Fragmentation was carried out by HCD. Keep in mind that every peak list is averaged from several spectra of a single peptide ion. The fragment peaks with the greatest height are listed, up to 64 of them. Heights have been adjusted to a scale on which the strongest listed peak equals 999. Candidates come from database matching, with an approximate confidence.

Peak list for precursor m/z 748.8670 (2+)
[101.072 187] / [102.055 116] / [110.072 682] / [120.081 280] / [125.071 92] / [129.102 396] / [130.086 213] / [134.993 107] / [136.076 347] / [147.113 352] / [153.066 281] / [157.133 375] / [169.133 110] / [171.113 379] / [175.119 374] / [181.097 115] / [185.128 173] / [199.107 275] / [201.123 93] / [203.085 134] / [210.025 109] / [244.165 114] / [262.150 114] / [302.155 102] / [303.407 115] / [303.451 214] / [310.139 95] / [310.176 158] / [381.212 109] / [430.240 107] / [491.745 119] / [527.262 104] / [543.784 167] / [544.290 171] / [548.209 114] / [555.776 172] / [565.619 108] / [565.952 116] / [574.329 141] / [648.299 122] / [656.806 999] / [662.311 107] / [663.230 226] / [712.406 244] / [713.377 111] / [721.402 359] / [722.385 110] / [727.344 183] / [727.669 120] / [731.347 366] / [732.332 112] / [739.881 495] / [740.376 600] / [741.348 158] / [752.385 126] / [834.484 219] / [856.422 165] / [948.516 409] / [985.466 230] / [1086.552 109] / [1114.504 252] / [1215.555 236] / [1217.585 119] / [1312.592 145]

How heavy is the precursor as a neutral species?
That works out to 1495.719 Da: (m/z − 1.00728) × 2.

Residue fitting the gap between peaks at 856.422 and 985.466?
The peaks are 129.044 apart, matching glutamate (E) with residue mass 129.043.

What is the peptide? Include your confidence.
1) ALPTEEEQFAAYK [high, 99%]

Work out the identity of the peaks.
147.113 is y1 +K, 310.176 is y2 +Y, 381.212 is y3 +A, 856.422 is y7, 985.466 is y8 +E, 1114.504 is y9 +E, 1215.555 is y10 +T, 656.806 is y11^2 +P, 185.128 is b2 +AL, 129.102 is y1-H2O, 130.086 is y1-NH3, 648.299 is y11-NH3^2, 157.133 is a2, 101.072 is Imm-Q, 102.055 is Imm-E, 120.081 is Imm-F, 136.076 is Imm-Y

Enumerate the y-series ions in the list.
y1, y2, y3, y7, y8, y9, y10 and y11.

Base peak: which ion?
Ion: y11^2. m/z: 656.806. Corresponds to the last 11 residues (PTEEEQFAAYK), charge 2+.